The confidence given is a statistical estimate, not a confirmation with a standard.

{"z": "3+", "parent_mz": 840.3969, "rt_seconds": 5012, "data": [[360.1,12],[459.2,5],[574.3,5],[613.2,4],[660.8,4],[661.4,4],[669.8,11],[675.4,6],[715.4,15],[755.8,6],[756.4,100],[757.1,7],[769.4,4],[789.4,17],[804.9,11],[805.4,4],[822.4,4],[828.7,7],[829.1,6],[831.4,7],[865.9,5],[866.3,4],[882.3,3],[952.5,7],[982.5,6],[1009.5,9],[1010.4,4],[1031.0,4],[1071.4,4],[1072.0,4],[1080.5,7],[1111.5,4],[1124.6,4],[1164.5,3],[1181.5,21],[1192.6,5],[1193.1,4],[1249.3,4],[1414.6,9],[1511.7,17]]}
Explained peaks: y3 360.1; y4 459.2; y5 574.3; y6 675.4; y7 789.4; y8 952.5; y9 1009.5; y10 1124.6; y11 1181.5; y14^2 769.4; b9 982.5; b10 1111.5; b11^2 613.2; b12^2 669.8; b14^2 755.8; b16^2 865.9; b19^2 1031.0; b20^2 1080.5; y9 isotope 1010.4
Candidate sequences:
1. QANAHTFIVENLGDGYNTDVGQR (almost certain)
Modifications: none
Calculated mass: 2518.1837 Da
Mass error: -5.9 ppm
Backbone bonds with an ion: 12 of 22
Organism: Prymnesium parvum
Residues whose order the peaks leave open: Q1-V9, G21-R23

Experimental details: The sample derives from Prymnesium parvum. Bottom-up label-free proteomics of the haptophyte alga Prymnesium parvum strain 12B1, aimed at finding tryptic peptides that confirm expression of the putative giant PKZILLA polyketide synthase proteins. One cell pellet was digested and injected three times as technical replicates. Experimental condition: strain: 12B1; material: lyophilized cell pellet; extract: tryptic peptides (urea/SDS lysate). Protease used: trypsin. The fragmentation method was CID, and the measurements were made on Orbitrap Fusion. Low-resolution MS/MS; allow 0.5 m/z on fragment masses.